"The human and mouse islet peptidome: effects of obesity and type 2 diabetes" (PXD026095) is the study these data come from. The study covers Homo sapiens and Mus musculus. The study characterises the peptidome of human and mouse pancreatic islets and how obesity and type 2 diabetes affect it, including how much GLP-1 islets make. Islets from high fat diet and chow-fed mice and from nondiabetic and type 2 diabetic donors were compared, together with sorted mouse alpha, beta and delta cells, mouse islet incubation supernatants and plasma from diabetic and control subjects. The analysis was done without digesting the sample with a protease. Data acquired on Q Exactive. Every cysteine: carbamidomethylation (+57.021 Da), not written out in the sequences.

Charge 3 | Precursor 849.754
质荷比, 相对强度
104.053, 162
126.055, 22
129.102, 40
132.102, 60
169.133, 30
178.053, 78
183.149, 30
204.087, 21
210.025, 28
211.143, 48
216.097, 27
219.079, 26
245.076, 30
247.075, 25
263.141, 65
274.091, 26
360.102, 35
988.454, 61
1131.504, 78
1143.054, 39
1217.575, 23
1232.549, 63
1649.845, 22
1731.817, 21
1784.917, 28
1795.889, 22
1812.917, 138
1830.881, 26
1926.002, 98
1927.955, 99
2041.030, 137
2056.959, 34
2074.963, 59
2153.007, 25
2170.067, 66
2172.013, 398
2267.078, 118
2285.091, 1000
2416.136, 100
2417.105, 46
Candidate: IPVGSLKNEDTPNRQYLDEDML
Probability: 90%
PTMs: none | Theoretical neutral mass: 2546.2323 Da | Protein match: Secretogranin-2 (Scg2, Q03517) | Residues: 569-590 | Neutral mass: 2546.240 Da
Peak annotations:
104.05,immonium M
132.10,y1+
183.15,a2+
211.14,b2+
219.08,internal DM-CO
245.08,internal ED
247.08,internal DM
263.14,y2+
360.10,internal DED
1143.05,b20++
1217.58,y21++
1649.85,b15+
1784.92,a16+
1795.89,b16-NH3+
1812.92,b16+
1926.00,b17+
2041.03,b18+
2170.07,b19+
2267.08,b20-H2O+
2285.09,b20+
2416.14,b21+
2417.11,y21-NH3+